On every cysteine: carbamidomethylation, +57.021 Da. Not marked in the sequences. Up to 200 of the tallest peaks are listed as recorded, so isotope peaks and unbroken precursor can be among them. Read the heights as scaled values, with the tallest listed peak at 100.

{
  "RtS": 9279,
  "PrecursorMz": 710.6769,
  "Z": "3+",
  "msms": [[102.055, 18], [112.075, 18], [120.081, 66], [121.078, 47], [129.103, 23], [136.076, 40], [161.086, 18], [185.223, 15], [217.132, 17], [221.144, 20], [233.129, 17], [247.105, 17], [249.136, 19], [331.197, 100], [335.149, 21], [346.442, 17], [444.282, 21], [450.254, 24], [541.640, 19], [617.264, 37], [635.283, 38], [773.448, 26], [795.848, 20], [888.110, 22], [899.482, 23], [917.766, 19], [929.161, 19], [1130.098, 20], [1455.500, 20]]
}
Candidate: QSTGFNPYSGNGFSLEIPSK, 60%
Precursor neutral mass: 2129.009 Da
Peaks accounted for:
- 331.20: y3 +PSK
- 444.28: y4 +I
- 773.45: y7 +SLE
- 635.28: b6
- 129.10: y1-H2O
- 617.26: b6-H2O
- 102.06: immonium E
- 120.08: immonium F
- 136.08: immonium Y

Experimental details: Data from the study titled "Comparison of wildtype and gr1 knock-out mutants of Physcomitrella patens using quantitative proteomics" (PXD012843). Source organism: Physcomitrium patens. Conditions of this sample: material: protonema; treatment: low light; mixed genotypes: wild type background (plastid roGFP2 sensor line) and gr1 knockout. The digest was prepared with trypsin. Mass spectrometer Q Exactive, fragmentation HCD.